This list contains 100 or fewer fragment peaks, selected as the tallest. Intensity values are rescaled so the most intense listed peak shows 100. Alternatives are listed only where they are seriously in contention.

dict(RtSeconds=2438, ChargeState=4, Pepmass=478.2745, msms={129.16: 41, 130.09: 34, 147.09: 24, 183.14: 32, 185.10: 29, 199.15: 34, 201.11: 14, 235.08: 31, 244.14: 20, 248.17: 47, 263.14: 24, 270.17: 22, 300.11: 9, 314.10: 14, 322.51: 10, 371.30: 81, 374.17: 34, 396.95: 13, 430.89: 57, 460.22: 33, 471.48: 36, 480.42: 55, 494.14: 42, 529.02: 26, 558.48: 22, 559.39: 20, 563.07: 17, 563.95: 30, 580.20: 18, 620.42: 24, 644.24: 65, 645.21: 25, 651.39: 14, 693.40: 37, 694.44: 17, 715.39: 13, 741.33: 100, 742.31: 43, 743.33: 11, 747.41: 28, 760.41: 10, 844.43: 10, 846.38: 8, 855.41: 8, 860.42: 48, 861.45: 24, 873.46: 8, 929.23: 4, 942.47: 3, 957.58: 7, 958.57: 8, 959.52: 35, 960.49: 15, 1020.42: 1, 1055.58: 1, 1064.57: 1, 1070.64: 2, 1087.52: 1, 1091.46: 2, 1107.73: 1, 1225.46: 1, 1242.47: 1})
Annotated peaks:
147.09,y1 +K
248.17,y2 +T
460.22,y4 +PD
644.24,y6 +PS
741.33,y7 +P
371.30,y7++
747.41,b7
374.17,b7++
860.42,b8 +L
430.89,b8++
959.52,b9 +V
480.42,b9++
529.02,b10++ +P
942.47,b9-NH3
471.48,b9-H2O++
873.46,b17-H2O++
645.21,y6 M+1
742.31,y7 M+1
861.45,b8 M+1
960.49,b9 M+1
Sequence: KHPLAEALVPIPPSPDTK [firm]
Modifications: none
Monoisotopic mass: 1909.0673 Da
Mass error: +0.8 ppm
Stretches of unproven order: K1-A7, P13-S14, P15-D16

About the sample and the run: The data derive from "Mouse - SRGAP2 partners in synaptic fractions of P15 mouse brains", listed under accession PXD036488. Sample source (organism): Mus musculus. The protease used was trypsin. The mass spectrometer used was Orbitrap Fusion, with HCD as the fragmentation method. Expect fragment mass errors of up to 0.5 m/z.